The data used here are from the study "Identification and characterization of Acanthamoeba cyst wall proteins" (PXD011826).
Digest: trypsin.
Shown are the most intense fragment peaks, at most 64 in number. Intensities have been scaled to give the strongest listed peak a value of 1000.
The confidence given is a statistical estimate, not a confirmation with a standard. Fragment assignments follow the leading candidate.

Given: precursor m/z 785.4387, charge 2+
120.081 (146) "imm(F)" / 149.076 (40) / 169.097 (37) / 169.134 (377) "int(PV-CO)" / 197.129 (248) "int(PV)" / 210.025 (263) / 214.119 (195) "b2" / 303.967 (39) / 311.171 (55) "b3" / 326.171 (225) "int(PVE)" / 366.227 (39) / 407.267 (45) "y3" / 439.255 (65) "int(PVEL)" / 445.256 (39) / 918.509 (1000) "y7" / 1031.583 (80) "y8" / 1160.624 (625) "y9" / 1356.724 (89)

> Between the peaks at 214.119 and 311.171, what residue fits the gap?
That is a gap of 97.052, so it matches proline (P) (residue mass 97.053).

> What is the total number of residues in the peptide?
It contains 13 residues.

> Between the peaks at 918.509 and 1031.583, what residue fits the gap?
Gap 113.074: leucine or isoleucine (L/I), residue mass 113.084.

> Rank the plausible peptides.
#1 VNPVELPWLDFLK [secure]

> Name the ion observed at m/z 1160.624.
m/z 1160.624 represents y9, namely the last 9 residues (ELPWLDFLK), charge 1+.

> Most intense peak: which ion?
m/z 918.509 represents y7, namely the last 7 residues (PWLDFLK), charge 1+.

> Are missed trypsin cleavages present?
No, none.